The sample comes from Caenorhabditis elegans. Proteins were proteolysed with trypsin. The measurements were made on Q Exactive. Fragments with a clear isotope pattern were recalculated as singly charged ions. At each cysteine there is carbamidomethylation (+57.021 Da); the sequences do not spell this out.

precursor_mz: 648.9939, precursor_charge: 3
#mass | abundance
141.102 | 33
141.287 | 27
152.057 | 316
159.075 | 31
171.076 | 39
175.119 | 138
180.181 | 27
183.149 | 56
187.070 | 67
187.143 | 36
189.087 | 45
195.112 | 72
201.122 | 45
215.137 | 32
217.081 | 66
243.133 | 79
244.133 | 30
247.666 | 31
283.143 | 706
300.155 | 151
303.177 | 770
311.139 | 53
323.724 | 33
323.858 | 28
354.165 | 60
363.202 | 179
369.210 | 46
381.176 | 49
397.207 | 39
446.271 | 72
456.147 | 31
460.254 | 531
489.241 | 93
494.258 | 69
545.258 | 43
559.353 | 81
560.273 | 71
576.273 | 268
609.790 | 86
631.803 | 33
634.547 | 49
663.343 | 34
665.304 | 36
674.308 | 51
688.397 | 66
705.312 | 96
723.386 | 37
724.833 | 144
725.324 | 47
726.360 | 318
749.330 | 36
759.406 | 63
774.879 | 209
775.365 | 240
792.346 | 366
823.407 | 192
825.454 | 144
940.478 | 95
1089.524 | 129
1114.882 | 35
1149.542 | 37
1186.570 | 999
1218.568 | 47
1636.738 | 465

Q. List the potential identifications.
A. ADLPPPPAPPSLSESADQR
Reliability: 99%
Other possibilities: none

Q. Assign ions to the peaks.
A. y1 175.119, y2 303.177, y4 489.241, y5 576.273, y6 705.312, y7 792.346, y10 1089.524, y10^2 545.258, y11 1186.570, y14^2 726.360, y15^2 774.879, y16^2 823.407, b2 187.070, b3 300.155, b4 397.207, b5 494.258, b8 759.406, a2 159.075, a4 369.210, int(SE-28) 189.087, int(PP) 195.112, int(SL) 201.122, int(SE) 217.081, int(PPPA) 363.202, int(PPPPA) 460.254

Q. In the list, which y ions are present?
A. y1, y2, y4, y5, y6, y7, y10, y11, y14, y15 and y16.

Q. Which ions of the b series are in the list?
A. b2, b3, b4, b5 and b8.

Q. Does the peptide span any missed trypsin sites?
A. None.

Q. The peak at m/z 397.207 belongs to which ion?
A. Ion b4 is the peak at m/z 397.207: the first 4 residues (ADLP), charge 1+.